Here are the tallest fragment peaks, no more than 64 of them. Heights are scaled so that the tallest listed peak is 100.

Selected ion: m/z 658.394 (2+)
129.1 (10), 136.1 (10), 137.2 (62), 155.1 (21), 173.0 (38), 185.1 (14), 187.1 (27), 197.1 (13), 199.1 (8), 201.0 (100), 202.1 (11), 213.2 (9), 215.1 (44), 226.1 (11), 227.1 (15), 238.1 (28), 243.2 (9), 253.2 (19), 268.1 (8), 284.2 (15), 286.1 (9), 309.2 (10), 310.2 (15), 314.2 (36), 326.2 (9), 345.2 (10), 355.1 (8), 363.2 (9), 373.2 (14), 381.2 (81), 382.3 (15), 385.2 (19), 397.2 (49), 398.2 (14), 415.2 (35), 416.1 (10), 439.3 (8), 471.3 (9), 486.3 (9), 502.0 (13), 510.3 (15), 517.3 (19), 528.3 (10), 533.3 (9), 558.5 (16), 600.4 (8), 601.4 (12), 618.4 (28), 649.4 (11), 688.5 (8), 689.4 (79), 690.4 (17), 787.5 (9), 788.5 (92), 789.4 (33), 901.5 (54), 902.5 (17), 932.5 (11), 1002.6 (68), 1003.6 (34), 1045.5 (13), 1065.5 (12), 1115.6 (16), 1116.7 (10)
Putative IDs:
* AEITLVATK(+8.01)PEK(+8.01) - near certain
PTMs: a heavy SILAC label on K9 and a heavy SILAC label on K12; Backbone bonds with an ion: 10 of 11; Organism: Homo sapiens
Assignments: y1-18 = 137.2 | y1 = 155.1 | a2 = 173.0 | b2 = 201.0 | y2 = 284.2 | a3 = 286.1 | b3 = 314.2 | y6^2+ = 345.2 | y3-18 = 363.2 | y3 = 381.2 | y3 iso1 = 382.3 | b4-18 = 397.2 | b4-18 iso1 = 398.2 | b4 = 415.2 | b4 iso1 = 416.1 | y9^2+ = 502.0 | b5-18 = 510.3 | y4 = 517.3 | b5 = 528.3 | y10^2+ = 558.5 | y5-18 = 600.4 | y5 = 618.4 | prec-18^2+ = 649.4 | y6 = 689.4 | y6 iso1 = 690.4 | y7 = 788.5 | y7 iso1 = 789.4 | y8 = 901.5 | y8 iso1 = 902.5 | y9 = 1002.6 | y9 iso1 = 1003.6 | y10 = 1115.6 | y10 iso1 = 1116.7

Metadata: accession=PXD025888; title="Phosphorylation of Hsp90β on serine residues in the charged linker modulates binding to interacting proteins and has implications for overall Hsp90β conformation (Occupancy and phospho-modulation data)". This one is from Homo sapiens. Tandem mass spectra were obtained on Orbitrap Fusion. Fragment tolerance: 0.5 m/z.